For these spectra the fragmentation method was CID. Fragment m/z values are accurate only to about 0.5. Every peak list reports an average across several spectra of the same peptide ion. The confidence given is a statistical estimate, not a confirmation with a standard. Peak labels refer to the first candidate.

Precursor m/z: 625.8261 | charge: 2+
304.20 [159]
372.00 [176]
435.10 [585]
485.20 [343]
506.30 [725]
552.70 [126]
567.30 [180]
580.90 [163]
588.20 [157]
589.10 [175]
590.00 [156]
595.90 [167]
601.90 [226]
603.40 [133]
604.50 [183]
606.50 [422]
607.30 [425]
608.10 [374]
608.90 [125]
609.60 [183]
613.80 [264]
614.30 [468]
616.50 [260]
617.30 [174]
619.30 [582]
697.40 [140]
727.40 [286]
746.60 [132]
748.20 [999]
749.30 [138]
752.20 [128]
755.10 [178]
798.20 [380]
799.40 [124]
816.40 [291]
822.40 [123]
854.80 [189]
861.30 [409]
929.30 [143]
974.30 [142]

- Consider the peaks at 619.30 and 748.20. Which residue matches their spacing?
  The gap is 128.90, which matches glutamate (E), residue mass 129.04.

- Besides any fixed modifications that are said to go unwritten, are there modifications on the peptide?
  No, none to report.

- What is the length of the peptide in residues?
  A total of 10 residues.

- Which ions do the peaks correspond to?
  304.20: y2, 372.00: b3-H2O, 435.10: y3, 485.20: b4-H2O, 506.30: y4, 614.30: b5-H2O, 619.30: y5, 727.40: b6-H2O, 748.20: y6, 749.30: y6 13C, 816.40: b7, 861.30: y7, 929.30: b8-H2O, 974.30: y8

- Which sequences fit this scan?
  #1 EFLLELAMER [very high, 99%]

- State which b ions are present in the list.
  b7.

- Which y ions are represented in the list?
  y2, y3, y4, y5, y6, y7 and y8.